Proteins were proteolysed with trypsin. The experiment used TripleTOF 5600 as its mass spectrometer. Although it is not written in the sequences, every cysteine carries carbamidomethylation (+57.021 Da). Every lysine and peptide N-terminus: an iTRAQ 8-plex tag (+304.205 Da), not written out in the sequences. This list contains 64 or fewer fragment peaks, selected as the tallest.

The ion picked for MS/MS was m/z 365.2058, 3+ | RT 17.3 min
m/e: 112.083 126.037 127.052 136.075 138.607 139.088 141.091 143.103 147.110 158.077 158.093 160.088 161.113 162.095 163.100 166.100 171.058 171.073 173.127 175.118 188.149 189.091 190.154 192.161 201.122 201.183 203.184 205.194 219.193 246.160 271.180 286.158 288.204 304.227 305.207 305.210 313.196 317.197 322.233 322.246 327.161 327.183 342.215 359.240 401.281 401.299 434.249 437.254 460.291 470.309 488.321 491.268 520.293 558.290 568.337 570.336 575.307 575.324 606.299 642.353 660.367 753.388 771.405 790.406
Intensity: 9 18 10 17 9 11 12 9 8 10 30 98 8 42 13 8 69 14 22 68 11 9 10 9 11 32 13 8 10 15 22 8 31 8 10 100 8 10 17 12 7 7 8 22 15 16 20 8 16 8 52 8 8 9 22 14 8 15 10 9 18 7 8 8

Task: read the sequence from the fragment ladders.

The neutral mass is 1092.596 Da for the 3+ precursor at m/z 365.2058.

y-ion ladder, read starting at the C-terminus, from H2O plus a proton (19.018):
y1 175.118: +156.100 = R
y2 288.204: +113.086 = L/I
y3 401.281: +113.077 = L/I
y4 488.321: +87.040 = S
y6 660.367: +172.046 = a gap consistent with D + G
End of the y ladder to MH+: 433.24 = E with the terminal +304.21

b series read N-terminus first; origin at a proton (1.007):
b1 434.249: +433.242 = E with the terminal +304.21
b2 491.268: +57.019 = G
b3 606.299: +115.031 = D

We match the spectrum to EGDSLLR, calculated mass 1092.608 Da. Caveat: nothing in these steps tells L from I.

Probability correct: 0.99
Peak annotations: [(158.093, "y1-NH3"), (175.118, "y1"), (271.180, "y2-NH3"), (288.204, "y2"), (305.210, "tag ion"), (401.281, "y3"), (434.249, "b1"), (470.309, "y4-H2O"), (488.321, "y4"), (491.268, "b2"), (606.299, "b3"), (642.353, "y6-H2O"), (660.367, "y6")]